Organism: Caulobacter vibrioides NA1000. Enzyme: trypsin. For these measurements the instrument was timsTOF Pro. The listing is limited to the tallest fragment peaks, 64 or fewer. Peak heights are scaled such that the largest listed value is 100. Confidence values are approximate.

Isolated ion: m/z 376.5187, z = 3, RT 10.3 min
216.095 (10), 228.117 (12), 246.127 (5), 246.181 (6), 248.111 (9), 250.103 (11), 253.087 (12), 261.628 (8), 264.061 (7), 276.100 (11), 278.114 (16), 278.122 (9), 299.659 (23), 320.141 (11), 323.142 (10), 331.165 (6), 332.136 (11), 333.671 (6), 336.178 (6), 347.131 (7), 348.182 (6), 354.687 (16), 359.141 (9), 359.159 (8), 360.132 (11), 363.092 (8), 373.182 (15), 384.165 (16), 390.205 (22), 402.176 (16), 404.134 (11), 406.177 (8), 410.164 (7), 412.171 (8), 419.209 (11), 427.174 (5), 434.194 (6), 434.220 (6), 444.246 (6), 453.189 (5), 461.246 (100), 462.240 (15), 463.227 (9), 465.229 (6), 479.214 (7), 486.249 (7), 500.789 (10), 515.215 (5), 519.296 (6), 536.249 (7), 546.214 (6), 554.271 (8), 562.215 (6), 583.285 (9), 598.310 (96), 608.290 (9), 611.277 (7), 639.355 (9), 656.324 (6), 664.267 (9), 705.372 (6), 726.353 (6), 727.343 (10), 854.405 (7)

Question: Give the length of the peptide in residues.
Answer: Peptide length = 9 residues.

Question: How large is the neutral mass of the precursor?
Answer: Using (m/z − 1.00728) × 3, the mass is 1126.534 Da.

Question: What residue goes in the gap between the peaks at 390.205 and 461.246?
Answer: Subtraction gives 71.041, which matches the residue mass of alanine (A) (71.037).

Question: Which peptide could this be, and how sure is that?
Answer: C[Carbamidomethyl]LQQHANTR - 99%

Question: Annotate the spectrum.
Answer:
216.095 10 int(NT)
228.117 12 ?
246.127 5 a2+
246.181 6 ?
248.111 9 ?
250.103 11 ?
253.087 12 ?
261.628 8 ?
264.061 7 ?
276.100 11 ?
278.114 16 ?
278.122 9 ?
299.659 23 y5++
320.141 11 ?
323.142 10 int(HAN)
331.165 6 ?
332.136 11 ?
333.671 6 ?
336.178 6 ?
347.131 7 ?
348.182 6 ?
354.687 16 y6-H2O++
359.141 9 ?
359.159 8 ?
360.132 11 ?
363.092 8 ?
373.182 15 y3-NH3+
384.165 16 b3-H2O+
390.205 22 y3+
402.176 16 b3+
404.134 11 ?
406.177 8 ?
410.164 7 ?
412.171 8 ?
419.209 11 y7-NH3++
427.174 5 ?
434.194 6 ?
434.220 6 ?
444.246 6 ?
453.189 5 ?
461.246 100 y4+
462.240 15 ?
463.227 9 ?
465.229 6 ?
479.214 7 ?
486.249 7 ?
500.789 10 ?
515.215 5 ?
519.296 6 ?
536.249 7 ?
546.214 6 ?
554.271 8 ?
562.215 6 ?
583.285 9 ?
598.310 96 y5+
608.290 9 ?
611.277 7 ?
639.355 9 ?
656.324 6 ?
664.267 9 ?
705.372 6 ?
726.353 6 y6+
727.343 10 ?
854.405 7 y7+

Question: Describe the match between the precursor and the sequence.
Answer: Taking 376.5173 as the calculated m/z, the error equals +3.6 ppm.